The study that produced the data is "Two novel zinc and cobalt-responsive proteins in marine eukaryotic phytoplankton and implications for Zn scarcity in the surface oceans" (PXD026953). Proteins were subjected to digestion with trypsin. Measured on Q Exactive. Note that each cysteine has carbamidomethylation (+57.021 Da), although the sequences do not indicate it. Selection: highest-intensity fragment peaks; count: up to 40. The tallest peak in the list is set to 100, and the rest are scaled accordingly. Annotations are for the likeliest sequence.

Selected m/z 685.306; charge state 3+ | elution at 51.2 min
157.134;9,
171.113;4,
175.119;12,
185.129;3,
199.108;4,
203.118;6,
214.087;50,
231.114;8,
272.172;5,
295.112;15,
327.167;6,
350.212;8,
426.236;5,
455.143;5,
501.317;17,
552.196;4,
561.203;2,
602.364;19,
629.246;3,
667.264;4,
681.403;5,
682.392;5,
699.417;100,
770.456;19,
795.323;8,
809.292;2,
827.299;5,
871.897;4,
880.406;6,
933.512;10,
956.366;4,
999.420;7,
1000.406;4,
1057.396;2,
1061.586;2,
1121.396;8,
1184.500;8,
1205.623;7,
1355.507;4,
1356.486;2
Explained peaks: {"y(1)": 175.119, "y(5)": 501.317, "y(6)": 602.364, "y(7)": 699.417, "y(7)^2+": 350.212, "y(8)": 770.456, "y(9)": 933.512, "y(10)": 1061.586, "y(12)": 1205.623, "y(16)^2+": 880.406, "b(2)": 295.112, "b(3)": 455.143, "b(4)": 552.196, "b(9)": 1121.396, "b(9)^2+": 561.203, "b(11)": 1355.507, "y(7)-18": 681.403, "y(7)-17": 682.392, "y(16)-17^2+": 871.897, "b(2)-64": 231.114, "b(9)-64": 1057.396, "int. AV": 171.113, "int. PT": 199.108, "int. APTG": 327.167, "int. PTGAV": 426.236, "int. PCHGSQ": 667.264}
Candidate sequences: {"FM(+15.99)CPCHGSQYAPTGAVVR": 0.99}
Chemical formula: C87H132N26O26S3
Calculated monoisotopic mass: 2052.8968 Da
Bond coverage: 11 of 17
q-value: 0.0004
Measured neutral mass: 2052.896 Da
Stretches of unproven order: F1-M2, C5-H6, G7-S8, G14-V17